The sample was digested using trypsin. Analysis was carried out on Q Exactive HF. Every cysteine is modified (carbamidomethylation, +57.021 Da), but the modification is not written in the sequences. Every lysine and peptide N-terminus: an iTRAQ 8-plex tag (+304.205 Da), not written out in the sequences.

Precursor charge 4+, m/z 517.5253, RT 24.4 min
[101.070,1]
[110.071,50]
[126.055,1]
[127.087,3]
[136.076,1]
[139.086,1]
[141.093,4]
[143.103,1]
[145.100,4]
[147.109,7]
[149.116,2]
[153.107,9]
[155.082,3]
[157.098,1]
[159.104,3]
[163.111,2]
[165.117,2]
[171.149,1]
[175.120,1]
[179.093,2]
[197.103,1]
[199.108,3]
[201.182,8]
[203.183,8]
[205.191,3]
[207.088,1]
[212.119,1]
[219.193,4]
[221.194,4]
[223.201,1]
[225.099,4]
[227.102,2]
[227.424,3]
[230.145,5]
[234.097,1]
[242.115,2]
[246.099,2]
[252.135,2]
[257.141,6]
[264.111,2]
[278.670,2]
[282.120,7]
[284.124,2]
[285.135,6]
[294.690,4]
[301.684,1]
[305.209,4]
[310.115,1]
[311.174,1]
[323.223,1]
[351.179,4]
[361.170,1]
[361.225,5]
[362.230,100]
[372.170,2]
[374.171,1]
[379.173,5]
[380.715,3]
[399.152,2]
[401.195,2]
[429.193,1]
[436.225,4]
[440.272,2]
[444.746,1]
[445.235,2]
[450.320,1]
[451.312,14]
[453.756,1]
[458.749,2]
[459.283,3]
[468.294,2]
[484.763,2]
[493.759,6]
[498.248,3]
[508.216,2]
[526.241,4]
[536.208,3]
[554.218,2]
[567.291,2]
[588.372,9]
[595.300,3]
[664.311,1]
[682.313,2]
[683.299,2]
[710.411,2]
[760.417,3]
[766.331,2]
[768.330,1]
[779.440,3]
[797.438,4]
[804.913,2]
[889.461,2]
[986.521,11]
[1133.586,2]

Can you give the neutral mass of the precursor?
Neutral mass: 2066.072 Da; formula: (m/z − 1.00728) × 4.

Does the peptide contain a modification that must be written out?
Modifications to report: none.

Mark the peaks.
Imm-H: 110.071
int. PG-CO: 127.087
int. PG: 155.082
int. PE-CO: 199.108
int. PE: 227.102
int. PEG: 284.124
int. HF: 285.135
y2++: 294.690
tag ion: 305.209
int. GDH: 310.115
b1: 362.230
int. FPE: 374.171
y4++: 380.715
y5-H2O++: 436.225
y5++: 445.235
y1: 451.312
b7-H2O++: 458.749
b2: 459.283
y6-H2O++: 484.763
y6++: 493.759
int. PEGDH: 536.208
y7++: 567.291
y2: 588.372
b5: 710.411
y4: 760.417
b6-H2O: 779.440
b6: 797.438
y12++: 804.913
y5: 889.461
y6: 986.521
y7: 1133.586

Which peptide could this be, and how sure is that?
GPPPGSHFPEGDHK - confident

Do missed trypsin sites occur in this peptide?
None were missed.

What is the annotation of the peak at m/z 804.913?
The m/z 804.913 peak is y12++, meaning the last 12 residues (PPGSHFPEGDHK), charge 2+.

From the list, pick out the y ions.
y1, y2, y4, y5, y6, y7 and y12.

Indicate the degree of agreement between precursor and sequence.
Using the theoretical m/z of 517.5272, one obtains an error of -3.6 ppm.